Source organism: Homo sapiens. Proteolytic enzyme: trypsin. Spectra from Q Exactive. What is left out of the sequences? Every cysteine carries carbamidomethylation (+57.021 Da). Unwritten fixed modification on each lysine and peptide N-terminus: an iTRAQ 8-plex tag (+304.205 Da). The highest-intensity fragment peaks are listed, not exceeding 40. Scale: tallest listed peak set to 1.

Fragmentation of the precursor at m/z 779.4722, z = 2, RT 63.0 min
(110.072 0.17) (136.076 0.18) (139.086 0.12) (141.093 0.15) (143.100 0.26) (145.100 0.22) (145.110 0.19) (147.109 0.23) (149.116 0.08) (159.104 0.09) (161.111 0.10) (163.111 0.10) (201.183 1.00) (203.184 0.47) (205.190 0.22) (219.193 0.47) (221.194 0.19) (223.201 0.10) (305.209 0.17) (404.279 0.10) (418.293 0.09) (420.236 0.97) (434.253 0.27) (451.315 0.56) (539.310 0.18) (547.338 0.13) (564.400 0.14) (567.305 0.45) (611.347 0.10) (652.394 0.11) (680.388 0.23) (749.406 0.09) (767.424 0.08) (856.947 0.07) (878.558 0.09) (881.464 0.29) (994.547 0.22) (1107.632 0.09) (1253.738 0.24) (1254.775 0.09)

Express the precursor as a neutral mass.
Using (m/z − 1.00728) × 2, the mass is 1556.930 Da.

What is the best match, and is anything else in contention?
DFISNLLK
ID confidence: 99%
Close rivals: none

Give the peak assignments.
| m/z | ion |
|---|---|
| 451.315 | y(1) |
| 564.400 | y(2) |
| 878.558 | y(5) |
| 420.236 | b(1) |
| 567.305 | b(2) |
| 680.388 | b(3) |
| 767.424 | b(4) |
| 881.464 | b(5) |
| 994.547 | b(6) |
| 1107.632 | b(7) |
| 749.406 | b(4)-H2O |
| 539.310 | a(2) |
| 652.394 | a(3) |
| 305.209 | intact tag |

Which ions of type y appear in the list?
y1, y2 and y5.

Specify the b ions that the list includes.
b1, b2, b3, b4, b5, b6 and b7.

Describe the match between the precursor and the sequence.
Expected m/z 779.4767; deviation -5.7 ppm.